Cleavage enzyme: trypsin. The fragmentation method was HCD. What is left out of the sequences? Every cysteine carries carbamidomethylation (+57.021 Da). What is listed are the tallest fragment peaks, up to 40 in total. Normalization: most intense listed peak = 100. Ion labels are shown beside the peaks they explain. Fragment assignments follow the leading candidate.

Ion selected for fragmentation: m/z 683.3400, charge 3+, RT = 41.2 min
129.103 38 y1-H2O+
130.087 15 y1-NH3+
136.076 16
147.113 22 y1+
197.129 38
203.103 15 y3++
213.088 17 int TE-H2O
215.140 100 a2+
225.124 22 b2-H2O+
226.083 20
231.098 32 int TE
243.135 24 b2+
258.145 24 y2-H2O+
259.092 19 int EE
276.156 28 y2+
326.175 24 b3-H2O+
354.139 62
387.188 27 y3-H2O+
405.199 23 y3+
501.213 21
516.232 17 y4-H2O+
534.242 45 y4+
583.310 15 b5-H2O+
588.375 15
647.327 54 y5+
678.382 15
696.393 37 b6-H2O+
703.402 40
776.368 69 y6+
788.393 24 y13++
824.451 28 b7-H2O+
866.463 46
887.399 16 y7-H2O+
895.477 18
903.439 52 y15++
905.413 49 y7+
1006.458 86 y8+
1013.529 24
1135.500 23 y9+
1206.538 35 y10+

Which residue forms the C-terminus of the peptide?
Lysine [K].

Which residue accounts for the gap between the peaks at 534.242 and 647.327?
Subtraction gives 113.085, which matches the residue mass of leucine or isoleucine (L/I) (113.084).

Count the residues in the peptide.
17 amino acid residues.

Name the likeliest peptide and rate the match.
ELTEKLQAETEELEEEK - 99%

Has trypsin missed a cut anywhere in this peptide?
The peptide has 1, after K5.

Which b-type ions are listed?
b2.

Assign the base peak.
The peak at m/z 215.140 is the ion a2+, which here means the first 2 residues (EL), charge 1+, minus CO.

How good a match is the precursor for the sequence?
The calculated m/z comes out at 683.3354, for an error of +6.7 ppm.